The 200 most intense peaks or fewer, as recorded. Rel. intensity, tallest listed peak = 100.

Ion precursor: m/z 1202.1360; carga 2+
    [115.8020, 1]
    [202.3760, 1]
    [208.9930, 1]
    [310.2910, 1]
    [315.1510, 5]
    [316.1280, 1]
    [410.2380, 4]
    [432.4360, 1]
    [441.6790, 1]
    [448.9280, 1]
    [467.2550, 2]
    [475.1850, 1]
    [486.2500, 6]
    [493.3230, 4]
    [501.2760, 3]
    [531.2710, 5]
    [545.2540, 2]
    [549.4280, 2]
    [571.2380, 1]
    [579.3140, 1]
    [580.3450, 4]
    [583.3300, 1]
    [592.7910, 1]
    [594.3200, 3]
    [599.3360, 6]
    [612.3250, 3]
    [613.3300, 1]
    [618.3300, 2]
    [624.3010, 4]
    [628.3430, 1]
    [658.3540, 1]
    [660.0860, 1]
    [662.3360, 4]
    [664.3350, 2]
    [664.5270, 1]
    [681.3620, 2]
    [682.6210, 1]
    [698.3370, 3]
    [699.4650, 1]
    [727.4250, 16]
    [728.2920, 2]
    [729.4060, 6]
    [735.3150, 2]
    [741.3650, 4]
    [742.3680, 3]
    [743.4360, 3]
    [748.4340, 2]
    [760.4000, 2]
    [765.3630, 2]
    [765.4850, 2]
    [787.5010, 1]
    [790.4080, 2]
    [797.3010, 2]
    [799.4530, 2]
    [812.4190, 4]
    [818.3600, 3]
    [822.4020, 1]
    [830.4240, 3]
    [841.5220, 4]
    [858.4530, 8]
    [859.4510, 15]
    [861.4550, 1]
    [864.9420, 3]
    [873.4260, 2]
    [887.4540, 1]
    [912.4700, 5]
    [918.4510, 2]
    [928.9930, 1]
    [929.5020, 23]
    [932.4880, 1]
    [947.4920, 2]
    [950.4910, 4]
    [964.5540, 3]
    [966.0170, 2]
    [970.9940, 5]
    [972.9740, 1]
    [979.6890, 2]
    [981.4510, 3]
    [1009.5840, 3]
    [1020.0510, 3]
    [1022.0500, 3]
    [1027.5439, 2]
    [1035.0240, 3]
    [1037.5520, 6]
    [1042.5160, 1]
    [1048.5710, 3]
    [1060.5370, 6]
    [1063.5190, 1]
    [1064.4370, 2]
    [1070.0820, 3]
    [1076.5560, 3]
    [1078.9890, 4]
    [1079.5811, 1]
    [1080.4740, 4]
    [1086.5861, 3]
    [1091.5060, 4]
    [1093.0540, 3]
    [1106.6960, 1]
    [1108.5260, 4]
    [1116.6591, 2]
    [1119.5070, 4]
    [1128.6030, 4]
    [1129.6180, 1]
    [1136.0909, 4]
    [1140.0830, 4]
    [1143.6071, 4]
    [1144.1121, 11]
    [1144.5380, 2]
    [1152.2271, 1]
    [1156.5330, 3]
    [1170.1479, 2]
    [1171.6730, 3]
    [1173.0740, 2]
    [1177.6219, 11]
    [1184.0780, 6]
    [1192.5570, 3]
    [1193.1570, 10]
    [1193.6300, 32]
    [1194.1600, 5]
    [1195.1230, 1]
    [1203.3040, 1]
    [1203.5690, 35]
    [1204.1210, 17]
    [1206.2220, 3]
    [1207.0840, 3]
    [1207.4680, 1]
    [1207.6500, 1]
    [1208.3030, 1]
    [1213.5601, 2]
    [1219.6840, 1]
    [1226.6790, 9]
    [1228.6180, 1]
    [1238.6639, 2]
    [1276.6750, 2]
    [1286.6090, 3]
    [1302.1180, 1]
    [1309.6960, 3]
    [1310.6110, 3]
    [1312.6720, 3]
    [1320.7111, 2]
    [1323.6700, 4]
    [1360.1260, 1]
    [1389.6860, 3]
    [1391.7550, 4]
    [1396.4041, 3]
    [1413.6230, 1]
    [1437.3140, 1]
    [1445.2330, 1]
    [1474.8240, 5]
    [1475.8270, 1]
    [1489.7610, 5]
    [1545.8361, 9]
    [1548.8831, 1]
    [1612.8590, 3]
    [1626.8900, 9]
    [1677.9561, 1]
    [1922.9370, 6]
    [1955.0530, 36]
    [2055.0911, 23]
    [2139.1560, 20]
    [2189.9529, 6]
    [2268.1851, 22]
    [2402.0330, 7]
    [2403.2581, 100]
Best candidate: VETGVLKPGM[Oxidation]VVTFAPVNVTTEV [toss-up] / VETGVLKP[Oxidation]GMVVTFAPVNVTTEV [toss-up]
Positional isomers that this scan does not fully resolve.
Measured neutral mass: 2402.257 Da
Explained peaks (top candidate): 410.24 = int PVNV, 486.25 = b5, 599.34 = b6, 662.34 = y6, 727.43 = b7, 858.45 = y8, 912.47 = y9-NH3, 929.50 = y9, 1020.05 = b20-NH3 2+, 1037.55 = y20 2+, 1070.08 = b21-H2O 2+, 1076.56 = y10, 1079.58 = y21-NH3 2+, 1143.61 = b22 2+, 1144.11 = y22-NH3 2+, 1170.15 = precursor-CH4SO 2+, 1177.62 = y11, 1193.16 = precursor-H2O 2+, 1193.63 = precursor-NH3 2+, 1226.68 = b12, 1276.68 = y12, 1309.70 = b13-H2O, 1474.82 = b14, 1475.83 = b14 iso1, 1545.84 = b15, 1612.86 = y16-CH4SO, 1677.96 = b17-CH4SO, 1955.05 = b19, 2139.16 = b21-H2O, 2268.19 = b22-H2O

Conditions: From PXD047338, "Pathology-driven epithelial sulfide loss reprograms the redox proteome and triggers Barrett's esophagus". Biological source: Homo sapiens. Sample details: material: esophageal biopsy. Enzyme used for proteolysis: trypsin. Instrument | timsTOF Pro 2.